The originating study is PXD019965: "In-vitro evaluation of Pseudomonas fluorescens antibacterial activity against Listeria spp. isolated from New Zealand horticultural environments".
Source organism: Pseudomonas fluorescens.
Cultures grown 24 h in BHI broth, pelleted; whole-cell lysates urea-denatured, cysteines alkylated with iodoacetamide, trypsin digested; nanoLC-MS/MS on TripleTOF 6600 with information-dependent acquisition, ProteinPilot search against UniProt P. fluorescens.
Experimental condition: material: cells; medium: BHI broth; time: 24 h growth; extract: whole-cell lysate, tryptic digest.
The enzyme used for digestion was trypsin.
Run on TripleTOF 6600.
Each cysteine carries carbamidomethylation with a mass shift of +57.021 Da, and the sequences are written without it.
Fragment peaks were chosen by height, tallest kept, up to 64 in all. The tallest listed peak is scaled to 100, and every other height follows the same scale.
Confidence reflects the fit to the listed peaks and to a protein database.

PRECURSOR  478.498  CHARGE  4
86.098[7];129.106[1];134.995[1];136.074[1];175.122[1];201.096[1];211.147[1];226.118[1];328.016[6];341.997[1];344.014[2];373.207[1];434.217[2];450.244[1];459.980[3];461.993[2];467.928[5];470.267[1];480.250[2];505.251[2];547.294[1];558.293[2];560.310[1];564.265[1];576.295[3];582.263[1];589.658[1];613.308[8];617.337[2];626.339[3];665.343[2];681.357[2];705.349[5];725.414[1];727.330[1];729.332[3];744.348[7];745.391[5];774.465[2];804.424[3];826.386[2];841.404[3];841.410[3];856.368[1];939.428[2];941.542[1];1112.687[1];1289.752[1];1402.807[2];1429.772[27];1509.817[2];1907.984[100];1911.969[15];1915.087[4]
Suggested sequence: SGDAAPPKMDPVKMPELK
Posterior probability: 60%
Alternative assignments: none found
Peak labels: 86.098 is Imm-L/I, 617.337 is y5, 826.386 is b16^2, 941.542 is y8, 1509.817 is y13